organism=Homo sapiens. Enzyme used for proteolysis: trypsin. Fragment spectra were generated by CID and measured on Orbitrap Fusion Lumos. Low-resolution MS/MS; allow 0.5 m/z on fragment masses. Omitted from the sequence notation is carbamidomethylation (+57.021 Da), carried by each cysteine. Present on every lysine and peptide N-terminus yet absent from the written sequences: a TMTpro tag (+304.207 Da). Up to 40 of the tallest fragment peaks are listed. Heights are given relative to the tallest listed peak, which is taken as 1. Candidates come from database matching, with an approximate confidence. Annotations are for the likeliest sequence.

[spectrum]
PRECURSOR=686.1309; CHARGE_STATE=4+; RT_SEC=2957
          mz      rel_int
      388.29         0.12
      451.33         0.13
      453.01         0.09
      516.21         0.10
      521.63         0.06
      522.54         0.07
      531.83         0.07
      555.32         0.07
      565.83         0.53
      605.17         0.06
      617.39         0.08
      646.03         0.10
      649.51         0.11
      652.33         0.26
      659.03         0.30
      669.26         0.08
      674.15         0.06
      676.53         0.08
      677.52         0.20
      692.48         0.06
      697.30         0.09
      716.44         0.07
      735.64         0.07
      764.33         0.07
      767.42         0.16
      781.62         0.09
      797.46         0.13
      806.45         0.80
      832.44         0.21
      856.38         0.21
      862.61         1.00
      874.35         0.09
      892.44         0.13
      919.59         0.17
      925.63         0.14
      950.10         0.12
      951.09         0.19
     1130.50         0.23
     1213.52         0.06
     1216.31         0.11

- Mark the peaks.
  451.33 = y1 +K, 652.33 = y4 +GGS, 767.42 = y5 +D, 1130.50 = y8 +PEH, 565.83 = y8²⁺, 521.63 = y9³⁺ +K, 832.44 = y10²⁺ +T, 555.32 = y10³⁺, 925.63 = y11²⁺ +W, 617.39 = y11³⁺, 605.17 = b3 +NSV, 692.48 = b4 +S, 892.44 = b6 +LS, 806.45 = b9²⁺ +WTK, 919.59 = b11²⁺ +PE, 659.03 = b12³⁺ +H, 697.30 = b13³⁺ +D, 716.44 = b14³⁺ +G, 735.64 = b15³⁺ +G, 764.33 = b16³⁺ +S, 874.35 = b6-H2O, 797.46 = b9-H2O²⁺

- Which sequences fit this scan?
  NSVSLSWTKPEHDGGSK (0.99)

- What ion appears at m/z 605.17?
  Ion b3 is the peak at m/z 605.17: the first 3 residues (NSV), charge 1+.

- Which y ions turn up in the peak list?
  y1, y4, y5, y8, y9, y10 and y11.

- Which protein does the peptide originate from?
  Titin (TTN, Q8WZ42), residues 24072 to 24088.